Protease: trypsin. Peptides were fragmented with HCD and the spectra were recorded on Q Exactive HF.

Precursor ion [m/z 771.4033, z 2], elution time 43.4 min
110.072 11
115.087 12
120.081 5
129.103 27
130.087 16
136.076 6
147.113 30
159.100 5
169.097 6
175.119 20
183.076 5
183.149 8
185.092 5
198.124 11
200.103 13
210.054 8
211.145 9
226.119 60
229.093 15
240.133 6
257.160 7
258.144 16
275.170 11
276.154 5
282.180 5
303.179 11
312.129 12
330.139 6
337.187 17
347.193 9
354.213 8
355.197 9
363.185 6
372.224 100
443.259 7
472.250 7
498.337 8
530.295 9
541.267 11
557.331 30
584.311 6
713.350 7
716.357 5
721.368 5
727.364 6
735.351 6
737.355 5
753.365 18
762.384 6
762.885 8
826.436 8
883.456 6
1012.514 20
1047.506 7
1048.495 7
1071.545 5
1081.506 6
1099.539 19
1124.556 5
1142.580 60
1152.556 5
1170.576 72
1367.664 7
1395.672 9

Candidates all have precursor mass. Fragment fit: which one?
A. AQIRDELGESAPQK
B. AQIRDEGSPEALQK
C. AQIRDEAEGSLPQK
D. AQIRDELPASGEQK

Answer: A
Matches among the b and y ions: 15 for A, 6 for B, 8 for C and 8 for D.

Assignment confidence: confident, 99%
Interpreted peaks: 129.103 y(1)-H2O+ | 130.087 y(1)-NH3+ | 147.113 y(1)+ | 169.097 int(AP) | 183.076 b(2)-NH3+ | 198.124 int(PQ-CO) | 200.103 b(2)+ | 226.119 int(PQ) | 257.160 y(2)-H2O+ | 258.144 y(2)-NH3+ | 275.170 y(2)+ | 354.213 y(3)-H2O+ | 355.197 y(3)-NH3+ | 372.224 y(3)+ | 443.259 y(4)+ | 530.295 y(5)+ | 541.267 b(10)-H2O++ | 584.311 b(5)+ | 713.350 b(6)+ | 716.357 y(7)+ | 727.364 y(13)-NH3++ | 762.384 p-H2O++ | 762.885 p-NH3++ | 826.436 b(7)+ | 883.456 b(8)+ | 1012.514 b(9)+ | 1071.545 a(10)+ | 1081.506 b(10)-H2O+ | 1099.539 b(10)+ | 1142.580 a(11)+ | 1152.556 b(11)-H2O+ | 1170.576 b(11)+ | 1395.672 b(13)+